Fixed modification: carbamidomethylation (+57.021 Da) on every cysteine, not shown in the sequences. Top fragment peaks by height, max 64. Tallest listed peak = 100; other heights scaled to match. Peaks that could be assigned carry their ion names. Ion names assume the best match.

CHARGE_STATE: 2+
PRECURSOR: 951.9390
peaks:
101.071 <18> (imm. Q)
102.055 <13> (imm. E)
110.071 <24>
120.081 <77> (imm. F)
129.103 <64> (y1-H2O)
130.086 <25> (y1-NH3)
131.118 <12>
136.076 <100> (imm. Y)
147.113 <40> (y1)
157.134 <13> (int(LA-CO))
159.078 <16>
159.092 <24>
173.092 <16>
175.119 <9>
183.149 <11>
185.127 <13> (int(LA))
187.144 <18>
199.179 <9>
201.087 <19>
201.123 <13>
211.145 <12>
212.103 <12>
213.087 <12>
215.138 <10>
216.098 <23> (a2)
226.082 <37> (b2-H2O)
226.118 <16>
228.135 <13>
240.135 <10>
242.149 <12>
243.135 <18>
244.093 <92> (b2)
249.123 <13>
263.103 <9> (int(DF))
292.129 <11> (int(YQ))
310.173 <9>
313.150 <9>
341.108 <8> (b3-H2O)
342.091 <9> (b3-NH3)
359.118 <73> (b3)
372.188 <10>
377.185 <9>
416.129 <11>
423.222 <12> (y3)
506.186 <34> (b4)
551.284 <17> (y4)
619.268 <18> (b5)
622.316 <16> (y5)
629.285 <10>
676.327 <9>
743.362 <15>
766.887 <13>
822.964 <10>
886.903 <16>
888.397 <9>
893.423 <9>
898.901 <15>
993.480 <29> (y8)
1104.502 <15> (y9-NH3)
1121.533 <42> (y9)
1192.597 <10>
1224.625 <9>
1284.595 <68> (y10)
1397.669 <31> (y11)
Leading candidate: NEDFLYQEELAQFEK (confident)
Calculated mass: 1901.8683 Da
Error: -2.6 ppm
Intensity explained: 66%
Cleavages seen: 10 of 14
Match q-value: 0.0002
Protein match: P450 (Cytochrome) oxidoreductase b isoform X1 (porb, A0AC58HA80)
Protein positions: 563-577
Observed mass: 1901.863 Da
Order taken from the database: N1-E2, E8-L10, F13-E14

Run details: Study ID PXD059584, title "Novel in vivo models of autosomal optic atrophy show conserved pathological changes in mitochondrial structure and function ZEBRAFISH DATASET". The sample originates from Danio rerio. The sample: material: larval heads. The digest was prepared with trypsin. Analysis was carried out on Q Exactive. Peaks come from MaxQuant's processed lists, in which most multiply charged fragments are given as 1+.